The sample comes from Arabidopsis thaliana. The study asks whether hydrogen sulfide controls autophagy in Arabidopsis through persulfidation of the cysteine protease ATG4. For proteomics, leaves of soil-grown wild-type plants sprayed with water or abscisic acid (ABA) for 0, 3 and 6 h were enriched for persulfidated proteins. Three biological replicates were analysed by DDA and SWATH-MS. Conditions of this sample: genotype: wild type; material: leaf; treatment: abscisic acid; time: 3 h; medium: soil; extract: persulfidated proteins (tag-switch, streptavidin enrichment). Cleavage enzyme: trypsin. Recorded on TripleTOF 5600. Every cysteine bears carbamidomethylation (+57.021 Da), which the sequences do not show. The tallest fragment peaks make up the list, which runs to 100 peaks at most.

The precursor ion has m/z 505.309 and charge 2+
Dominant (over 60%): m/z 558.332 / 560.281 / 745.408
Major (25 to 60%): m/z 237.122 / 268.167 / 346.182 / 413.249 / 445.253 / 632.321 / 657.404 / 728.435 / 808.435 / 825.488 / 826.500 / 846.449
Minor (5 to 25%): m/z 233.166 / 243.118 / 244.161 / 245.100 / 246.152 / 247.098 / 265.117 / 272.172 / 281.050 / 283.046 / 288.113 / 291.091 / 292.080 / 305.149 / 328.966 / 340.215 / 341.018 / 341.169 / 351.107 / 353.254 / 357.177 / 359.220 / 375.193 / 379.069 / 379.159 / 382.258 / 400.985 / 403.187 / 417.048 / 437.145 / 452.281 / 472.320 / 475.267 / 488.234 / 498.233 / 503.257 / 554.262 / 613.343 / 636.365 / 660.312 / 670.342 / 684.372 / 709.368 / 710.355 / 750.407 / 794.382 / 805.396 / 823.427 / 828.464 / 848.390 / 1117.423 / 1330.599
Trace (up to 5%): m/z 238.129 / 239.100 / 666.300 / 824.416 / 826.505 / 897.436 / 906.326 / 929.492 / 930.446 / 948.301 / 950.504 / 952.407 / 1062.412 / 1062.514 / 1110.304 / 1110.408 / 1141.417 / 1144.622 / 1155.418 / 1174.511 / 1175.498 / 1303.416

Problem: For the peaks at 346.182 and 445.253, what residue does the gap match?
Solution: Spacing 99.071 -> valine (V), residue mass 99.068.

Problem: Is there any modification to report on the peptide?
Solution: No, nothing to report.

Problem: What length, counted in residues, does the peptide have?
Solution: 11 amino acid residues.

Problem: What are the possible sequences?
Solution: LAPAVIVGGGR (99%)

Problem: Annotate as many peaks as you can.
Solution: 346.182 = y_4; 413.249 = y_9²⁺; 445.253 = y_5; 452.281 = b_5; 558.332 = y_6; 657.404 = y_7; 728.435 = y_8; 825.488 = y_9

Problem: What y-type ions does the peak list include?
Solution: y4, y5, y6, y7, y8 and y9.

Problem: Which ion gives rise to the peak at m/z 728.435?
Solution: The peak at m/z 728.435 comes from y_8, that is, the last 8 residues (AVIVGGGR), charge 1+.

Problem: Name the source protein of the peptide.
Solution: Uncharacterized protein (C24_LOCUS1658, A0A5S9UQ30), residues 54 to 64; number of other genes with the same peptide: 3.